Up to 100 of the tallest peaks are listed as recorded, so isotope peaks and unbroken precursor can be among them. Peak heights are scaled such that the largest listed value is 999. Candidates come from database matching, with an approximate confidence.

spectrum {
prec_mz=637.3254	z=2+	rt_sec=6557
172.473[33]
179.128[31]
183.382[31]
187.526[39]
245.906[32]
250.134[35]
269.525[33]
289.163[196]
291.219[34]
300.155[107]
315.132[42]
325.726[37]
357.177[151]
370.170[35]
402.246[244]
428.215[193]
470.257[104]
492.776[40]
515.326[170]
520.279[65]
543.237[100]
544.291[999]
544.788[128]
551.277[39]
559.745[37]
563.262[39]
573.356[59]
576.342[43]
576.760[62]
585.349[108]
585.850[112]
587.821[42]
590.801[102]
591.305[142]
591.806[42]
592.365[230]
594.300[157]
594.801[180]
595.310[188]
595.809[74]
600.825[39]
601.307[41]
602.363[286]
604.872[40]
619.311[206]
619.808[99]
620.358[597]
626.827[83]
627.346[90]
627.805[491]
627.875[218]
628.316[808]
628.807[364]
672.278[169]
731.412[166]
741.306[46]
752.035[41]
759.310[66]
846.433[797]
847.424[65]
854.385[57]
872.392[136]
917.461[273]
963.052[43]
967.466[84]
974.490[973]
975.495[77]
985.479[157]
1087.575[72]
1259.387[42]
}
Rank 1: DALGADESLLNR, very strong
PTMs: none; Chemical formula: C52H88N16O21; Precursor error: +4.1 ppm; Stretches of unproven order: D1-A2, N11-R12
Peak assignments:
y2	289.163
b3	300.155
b4	357.177
y3	402.246
b5	428.215
y4	515.326
b6	543.237
y10^2	544.291
y10^2+i	544.788
y5	602.363
parent-18^2	628.316
b7	672.278
y6	731.412
b8-18	741.306
b8	759.310
y7	846.433
b9-18	854.385
b9	872.392
y8	917.461
b10-18	967.466
y9	974.490
y9+i	975.495
b10	985.479
y10	1087.575

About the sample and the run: Derived from Homo sapiens. Experimental condition: material: peripheral blood mononuclear cells; clinical group: acute myeloid leukemia; extract: HLA-bound peptides (immunoprecipitation). Peptides analyzed as is, no protease digest. Method used for fragmentation: CID.